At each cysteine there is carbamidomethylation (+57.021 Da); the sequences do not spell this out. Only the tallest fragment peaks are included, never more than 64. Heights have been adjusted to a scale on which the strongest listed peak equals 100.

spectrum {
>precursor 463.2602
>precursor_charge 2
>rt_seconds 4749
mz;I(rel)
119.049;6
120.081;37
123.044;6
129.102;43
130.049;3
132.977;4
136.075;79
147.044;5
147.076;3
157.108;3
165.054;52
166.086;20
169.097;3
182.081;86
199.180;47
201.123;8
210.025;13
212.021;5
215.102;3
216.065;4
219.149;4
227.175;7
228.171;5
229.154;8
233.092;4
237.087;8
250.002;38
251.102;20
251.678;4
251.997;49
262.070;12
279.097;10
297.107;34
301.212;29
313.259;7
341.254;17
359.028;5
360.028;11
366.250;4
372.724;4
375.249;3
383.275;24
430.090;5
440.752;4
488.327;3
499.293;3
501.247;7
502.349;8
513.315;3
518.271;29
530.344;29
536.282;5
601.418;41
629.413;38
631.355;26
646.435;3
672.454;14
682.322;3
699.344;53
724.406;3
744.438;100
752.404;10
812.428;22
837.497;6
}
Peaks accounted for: 182.081: y(1) +Y; 297.107: y(2) +D; 699.344: y(5) +RFV; 812.428: y(6) +I; 227.175: b(2) +LI; 383.275: b(3) +R; 530.344: b(4) +F; 629.413: b(5) +V; 744.438: b(6) +D; 372.724: b(6)²⁺; 279.097: y(2)-H2O; 682.322: y(5)-NH3; 366.250: b(3)-NH3; 513.315: b(4)-NH3; 199.180: a(2); 502.349: a(4); 601.418: a(5); 215.102: internal VD; 518.271: internal RFVD; 120.081: imm F; 136.075: imm Y
ID: LIRFVDY (prob. 99%)
Mods: none
Theoretical neutral mass: 924.5069 Da
Error: -1.1 ppm
Taxon: Homo sapiens
Order not fixed by the main ion series: none

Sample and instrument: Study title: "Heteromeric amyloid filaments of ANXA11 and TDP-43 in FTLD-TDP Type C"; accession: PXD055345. The sample under study is from Homo sapiens. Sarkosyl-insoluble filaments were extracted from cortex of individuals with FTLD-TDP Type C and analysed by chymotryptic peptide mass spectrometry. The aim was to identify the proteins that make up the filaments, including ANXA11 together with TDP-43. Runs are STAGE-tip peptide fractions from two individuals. Conditions of this sample: material: prefrontal cortex, sarkosyl-insoluble filament extract; clinical group: FTLD-TDP type C; extract: sarkosyl-insoluble, chymotrypsin digest; fraction: 1. Digestion: chymotrypsin. MS/MS on Q Exactive Plus, fragmentation by HCD.